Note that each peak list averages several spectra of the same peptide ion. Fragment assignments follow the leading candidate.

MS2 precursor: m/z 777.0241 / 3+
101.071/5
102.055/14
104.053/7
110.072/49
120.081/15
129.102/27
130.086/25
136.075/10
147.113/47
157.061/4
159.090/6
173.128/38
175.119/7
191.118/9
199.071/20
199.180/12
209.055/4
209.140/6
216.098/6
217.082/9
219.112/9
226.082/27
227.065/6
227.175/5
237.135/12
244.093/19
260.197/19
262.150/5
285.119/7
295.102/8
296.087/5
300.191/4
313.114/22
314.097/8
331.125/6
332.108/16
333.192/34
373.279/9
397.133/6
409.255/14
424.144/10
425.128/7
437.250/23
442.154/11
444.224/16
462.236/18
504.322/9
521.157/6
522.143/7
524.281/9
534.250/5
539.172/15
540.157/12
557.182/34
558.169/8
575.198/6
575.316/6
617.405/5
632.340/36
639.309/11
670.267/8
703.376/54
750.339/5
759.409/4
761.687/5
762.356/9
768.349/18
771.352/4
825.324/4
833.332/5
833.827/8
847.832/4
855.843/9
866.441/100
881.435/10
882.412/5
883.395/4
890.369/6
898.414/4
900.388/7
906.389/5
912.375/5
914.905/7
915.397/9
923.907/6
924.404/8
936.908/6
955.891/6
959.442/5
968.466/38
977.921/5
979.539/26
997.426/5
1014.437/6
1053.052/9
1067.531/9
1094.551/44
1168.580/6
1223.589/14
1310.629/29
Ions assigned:
m/z 175.119: y1
m/z 262.150: y2
m/z 524.281: y4
m/z 639.309: y5
m/z 768.349: y6
m/z 881.435: y7
m/z 968.466: y8
m/z 1067.531: y9
m/z 1168.580: y10
m/z 219.112: b2
m/z 750.339: y6-H2O
m/z 191.118: a2
m/z 101.071: immonium Q
m/z 102.055: immonium E
m/z 110.072: immonium H
m/z 120.081: immonium F
m/z 136.075: immonium Y
Top hit: FAS(fo)THTDSSAQTVSLEDYVSR (0.25); or FASTHTDSS(fo)AQTVSLEDYVSR (0.20); or FASTHTDS(fo)SAQTVSLEDYVSR (0.20); or (fo)-FASTHTDSSAQTVSLEDYVSR (0.10); or other (0.25)

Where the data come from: Biological source: Escherichia coli. Ion dissociation was performed by HCD.